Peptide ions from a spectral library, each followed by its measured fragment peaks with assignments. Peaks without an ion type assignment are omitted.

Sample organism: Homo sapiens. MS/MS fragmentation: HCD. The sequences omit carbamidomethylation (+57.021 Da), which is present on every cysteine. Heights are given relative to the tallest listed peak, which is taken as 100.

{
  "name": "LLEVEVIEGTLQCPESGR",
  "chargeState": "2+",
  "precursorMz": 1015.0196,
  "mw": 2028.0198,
  "moz": [199.18,227.18,229.12,243.13,319.17,342.20,356.22,358.16,455.29,545.27,584.33,683.40,705.30,833.35,946.44,1047.49,1104.51,1233.55,1346.64,1445.71,1673.81],
  "height": [34,45,14,18,12,20,55,12,18,46,33,33,47,31,25,20,100,86,82,38,14],
  "label": ["a2","b2","int EV","int LE","y3","int LEV","b3","int EVE","b4","y5","b5","b6","y6","y7","y8","y9","y10","y11","y12","y13","y15"]
}
Certainty: 99%